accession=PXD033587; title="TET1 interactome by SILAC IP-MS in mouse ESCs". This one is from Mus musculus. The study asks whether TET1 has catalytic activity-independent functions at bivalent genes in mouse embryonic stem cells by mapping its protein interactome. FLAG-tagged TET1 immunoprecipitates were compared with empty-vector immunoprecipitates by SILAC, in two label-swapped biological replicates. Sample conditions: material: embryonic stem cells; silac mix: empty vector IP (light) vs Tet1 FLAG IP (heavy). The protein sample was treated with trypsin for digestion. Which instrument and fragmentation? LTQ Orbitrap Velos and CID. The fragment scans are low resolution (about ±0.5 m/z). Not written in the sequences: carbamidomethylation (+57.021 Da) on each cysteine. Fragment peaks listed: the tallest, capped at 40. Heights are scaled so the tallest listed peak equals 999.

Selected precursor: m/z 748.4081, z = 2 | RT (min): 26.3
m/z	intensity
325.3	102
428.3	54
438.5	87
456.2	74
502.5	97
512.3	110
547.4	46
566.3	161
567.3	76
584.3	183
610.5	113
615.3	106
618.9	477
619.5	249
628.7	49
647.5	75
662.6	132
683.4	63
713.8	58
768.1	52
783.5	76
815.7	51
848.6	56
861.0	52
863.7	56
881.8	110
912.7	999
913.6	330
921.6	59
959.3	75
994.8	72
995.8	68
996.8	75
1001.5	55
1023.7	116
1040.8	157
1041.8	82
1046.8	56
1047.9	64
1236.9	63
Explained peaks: y4 502.5, y5 615.3, y7 815.7, y8 912.7, y9 1040.8, y11 1236.9, y11++ 618.9, y12++ 662.6, b5 456.2, b6 584.3, b9 881.8, b10 994.8, y9-NH3 1023.7, b5-H2O 438.5, b6-H2O 566.3, b9-H2O 863.7, a5 428.3, y8 isotope 913.6, y9 isotope 1041.8
Best candidate: DGSPVQPSLLSLM(ox)K(+8)
How sure: 0.99
Modified residues: oxidation on M13 and a heavy SILAC label on K14
Elemental formula: C58[13C]6H110N14[15N]2O22S
Intensity explained: 68%
Backbone bonds with an ion: 7 of 13
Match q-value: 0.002
Source protein: Methylcytosine dioxygenase TET1 (Tet1, Q3URK3)
Protein positions: 852-865
Precursor neutral mass: 1494.802 Da
Order not fixed by the main ion series: D1-G2, P4-V5, S8-L9, S11-K14